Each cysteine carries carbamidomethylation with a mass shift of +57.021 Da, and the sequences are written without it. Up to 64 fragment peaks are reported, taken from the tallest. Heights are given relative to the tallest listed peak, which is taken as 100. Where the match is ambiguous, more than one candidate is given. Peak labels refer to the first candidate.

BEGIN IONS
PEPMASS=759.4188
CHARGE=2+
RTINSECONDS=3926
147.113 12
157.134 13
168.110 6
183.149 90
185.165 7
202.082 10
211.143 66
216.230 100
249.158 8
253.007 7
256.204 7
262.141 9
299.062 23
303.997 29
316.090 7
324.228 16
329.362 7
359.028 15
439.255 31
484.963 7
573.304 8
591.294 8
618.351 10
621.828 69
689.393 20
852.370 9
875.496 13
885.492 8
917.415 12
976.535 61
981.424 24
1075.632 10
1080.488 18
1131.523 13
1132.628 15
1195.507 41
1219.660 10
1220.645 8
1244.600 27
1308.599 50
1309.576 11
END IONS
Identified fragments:
y_6 618.35
y_7 689.39
y_9 875.50
y_10 976.54
y_11 1075.63
y_12 1132.63
y_13 1219.66
a_2 157.13
Potential peptides:
#1 ALNSGVTSVALSVSGR: 90%
PTMs: none; Molecular formula: C63H112N20O23; Theoretical neutral mass: 1516.8209 Da; Mass error: +1.4 ppm; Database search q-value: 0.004; Protein match: Guanine nucleotide-binding protein G(I)/G(S)/G(T) subunit beta-3b isoform X1 (gnb3b, A0AC58HXX6); Residues: 266-281; Residues whose order the peaks leave open: A1-N3, S8-V9, L11-R16

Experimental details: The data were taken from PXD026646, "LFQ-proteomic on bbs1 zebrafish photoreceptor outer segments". The origin of the sample is Danio rerio. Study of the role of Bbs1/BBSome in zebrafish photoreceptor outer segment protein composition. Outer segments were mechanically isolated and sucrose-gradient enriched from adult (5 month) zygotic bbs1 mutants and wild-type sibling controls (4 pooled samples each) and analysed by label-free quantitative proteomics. Conditions of this sample: material: photoreceptor outer segments (retina); genotype: wild type sibling; time: adult, 5 months; extract: sucrose gradient enriched outer segments. Enzyme used for proteolysis: trypsin. Fragmentation: HCD; instrument: Q Exactive HF.